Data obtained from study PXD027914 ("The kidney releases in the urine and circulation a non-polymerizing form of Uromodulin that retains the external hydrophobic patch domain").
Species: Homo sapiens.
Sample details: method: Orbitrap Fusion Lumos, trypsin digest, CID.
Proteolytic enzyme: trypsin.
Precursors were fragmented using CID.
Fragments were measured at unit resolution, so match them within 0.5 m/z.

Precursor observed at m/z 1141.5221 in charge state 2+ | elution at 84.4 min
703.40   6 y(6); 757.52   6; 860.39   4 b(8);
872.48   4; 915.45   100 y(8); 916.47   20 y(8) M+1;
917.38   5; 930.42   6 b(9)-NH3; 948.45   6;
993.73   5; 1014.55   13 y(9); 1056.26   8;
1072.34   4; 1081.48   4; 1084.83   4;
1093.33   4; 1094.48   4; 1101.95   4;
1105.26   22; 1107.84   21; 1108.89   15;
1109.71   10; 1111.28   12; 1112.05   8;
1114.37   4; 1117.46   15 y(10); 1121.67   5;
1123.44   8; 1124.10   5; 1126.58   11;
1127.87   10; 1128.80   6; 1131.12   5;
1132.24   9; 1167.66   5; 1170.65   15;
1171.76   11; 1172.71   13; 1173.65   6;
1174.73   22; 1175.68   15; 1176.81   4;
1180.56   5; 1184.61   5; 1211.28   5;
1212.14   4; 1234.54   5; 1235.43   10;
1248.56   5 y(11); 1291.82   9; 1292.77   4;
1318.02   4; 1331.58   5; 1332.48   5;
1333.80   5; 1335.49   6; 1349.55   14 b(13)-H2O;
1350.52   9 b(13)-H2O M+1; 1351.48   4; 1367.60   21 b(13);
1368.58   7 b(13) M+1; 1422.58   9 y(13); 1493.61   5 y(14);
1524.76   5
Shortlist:
* GLTFQQNASSMCVPDQDTAIR, probability 90%
Calculated mass: 2281.0467 Da
Precursor error: -7.5 ppm
Share of listed intensity explained: 38%
Bond coverage: 7 of 20
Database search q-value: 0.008